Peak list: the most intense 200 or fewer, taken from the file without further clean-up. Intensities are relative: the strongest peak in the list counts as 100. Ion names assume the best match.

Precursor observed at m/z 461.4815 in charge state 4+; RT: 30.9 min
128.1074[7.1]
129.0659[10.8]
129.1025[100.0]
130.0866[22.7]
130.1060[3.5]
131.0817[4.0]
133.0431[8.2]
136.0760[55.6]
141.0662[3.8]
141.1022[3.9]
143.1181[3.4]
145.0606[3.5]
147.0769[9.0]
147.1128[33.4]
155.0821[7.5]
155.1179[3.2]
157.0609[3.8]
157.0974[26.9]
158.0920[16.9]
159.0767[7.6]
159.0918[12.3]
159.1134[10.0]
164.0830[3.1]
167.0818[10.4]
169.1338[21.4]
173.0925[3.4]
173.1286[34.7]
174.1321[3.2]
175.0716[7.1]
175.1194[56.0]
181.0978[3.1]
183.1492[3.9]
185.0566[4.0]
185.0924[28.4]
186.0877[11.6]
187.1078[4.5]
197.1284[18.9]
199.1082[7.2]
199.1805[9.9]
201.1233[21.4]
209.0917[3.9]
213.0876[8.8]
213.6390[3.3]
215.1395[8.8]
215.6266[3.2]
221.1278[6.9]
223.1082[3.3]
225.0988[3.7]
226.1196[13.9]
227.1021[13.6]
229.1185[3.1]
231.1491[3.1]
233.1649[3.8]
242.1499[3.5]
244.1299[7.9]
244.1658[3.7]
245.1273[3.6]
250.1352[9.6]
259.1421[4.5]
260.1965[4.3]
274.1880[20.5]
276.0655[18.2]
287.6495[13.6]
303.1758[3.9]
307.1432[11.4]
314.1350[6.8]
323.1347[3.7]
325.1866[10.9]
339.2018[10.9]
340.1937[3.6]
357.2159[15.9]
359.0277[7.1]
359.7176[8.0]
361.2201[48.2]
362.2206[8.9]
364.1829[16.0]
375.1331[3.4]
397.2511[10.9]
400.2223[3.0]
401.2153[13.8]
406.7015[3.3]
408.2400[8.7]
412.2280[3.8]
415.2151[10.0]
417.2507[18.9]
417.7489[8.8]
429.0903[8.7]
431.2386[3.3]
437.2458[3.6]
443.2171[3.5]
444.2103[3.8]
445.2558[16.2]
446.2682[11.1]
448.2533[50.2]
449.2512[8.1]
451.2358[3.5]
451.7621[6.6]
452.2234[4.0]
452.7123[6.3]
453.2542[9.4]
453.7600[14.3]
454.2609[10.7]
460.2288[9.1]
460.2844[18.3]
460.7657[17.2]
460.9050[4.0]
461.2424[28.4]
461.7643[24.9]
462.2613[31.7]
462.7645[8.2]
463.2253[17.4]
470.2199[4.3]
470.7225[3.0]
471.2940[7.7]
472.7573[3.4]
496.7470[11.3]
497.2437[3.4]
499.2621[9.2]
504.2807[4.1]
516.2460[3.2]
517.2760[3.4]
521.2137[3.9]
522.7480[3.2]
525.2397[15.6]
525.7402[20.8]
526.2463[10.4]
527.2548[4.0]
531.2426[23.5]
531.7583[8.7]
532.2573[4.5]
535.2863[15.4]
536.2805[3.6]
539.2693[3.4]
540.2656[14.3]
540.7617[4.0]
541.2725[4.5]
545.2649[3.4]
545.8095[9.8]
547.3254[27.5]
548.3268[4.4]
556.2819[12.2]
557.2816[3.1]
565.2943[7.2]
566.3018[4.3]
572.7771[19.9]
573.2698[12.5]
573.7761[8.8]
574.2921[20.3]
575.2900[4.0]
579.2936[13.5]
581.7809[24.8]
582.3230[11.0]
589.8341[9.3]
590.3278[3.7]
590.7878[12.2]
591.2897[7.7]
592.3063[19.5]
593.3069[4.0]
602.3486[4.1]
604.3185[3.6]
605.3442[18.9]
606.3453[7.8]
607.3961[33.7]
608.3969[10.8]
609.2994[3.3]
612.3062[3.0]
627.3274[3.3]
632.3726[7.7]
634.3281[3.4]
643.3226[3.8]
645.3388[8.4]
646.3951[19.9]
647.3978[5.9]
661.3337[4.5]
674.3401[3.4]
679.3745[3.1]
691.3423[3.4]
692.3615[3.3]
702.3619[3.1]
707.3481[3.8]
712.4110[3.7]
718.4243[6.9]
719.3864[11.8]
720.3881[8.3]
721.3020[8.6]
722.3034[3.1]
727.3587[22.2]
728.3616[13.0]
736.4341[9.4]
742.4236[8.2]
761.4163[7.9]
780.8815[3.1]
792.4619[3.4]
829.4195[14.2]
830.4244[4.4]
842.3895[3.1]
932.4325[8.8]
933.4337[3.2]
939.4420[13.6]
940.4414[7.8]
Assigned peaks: 175.1194: y1+ | 136.0760: immonium Y | 448.2533: y4+ | 361.2201: y3+ | 581.7809: b10-H2O++ | 274.1880: y2+ | 574.2921: y6-H2O+ | 592.3063: y6+ | 158.0920: y1-NH3+ | 535.2863: y5+ | 540.2656: b9++ | 829.4195: b7+ | 287.6495: y6-H2O++ | 590.7878: b10++ | 496.7470: b8++ | 415.2151: b7++ | 362.2206: y3+ 13C | 645.3388: y7-H2O+ | 244.1299: b4-NH3++ | 591.2897: b10++ 13C | 259.1421: b2-NH3+ | 830.4244: b7+ 13C | 504.2807: b4+ | 575.2900: y6-H2O+ 13C | 593.3069: y6+ 13C | 517.2760: y5-H2O+ | 406.7015: b7-NH3++ | 692.3615: b6+ | 215.6266: y4-H2O++
Hits:
- KFLDTSHYSTAGSSSVR - almost certain
Modified residues: none
Molecular formula: C79H123N23O28
Bonds covered: 12 of 16
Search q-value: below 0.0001
Source protein: Exocyst complex component 4 (EXOC4, Q96A65)
Location: 240-256
Order taken from the database: K1-D4, T5-S6
Further peaks fit a co-eluting peptide: DKLPQPVQPDPVSHC[+57.0215]K, charge 4, m/z 461.99; its peaks: 147.1128: y1+ | 307.1432: y2+ | 357.2159: b3+ | 582.3230: b5+ | 679.3745: b6+ | 727.3587: y6+ | 842.3895: y7+ | 939.4420: y8+

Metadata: Species in the dataset: Homo sapiens and Mus musculus. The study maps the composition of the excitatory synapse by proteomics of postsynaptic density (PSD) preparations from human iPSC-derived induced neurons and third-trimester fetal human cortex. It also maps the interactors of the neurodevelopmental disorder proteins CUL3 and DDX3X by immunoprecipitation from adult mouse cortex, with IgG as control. Experimental condition: strain: hiPSC-derived induced neurons; material: induced neurons; time: 3 weeks; extract: postsynaptic density fraction. enzyme=trypsin. Instrument and fragmentation method: Q Exactive, HCD.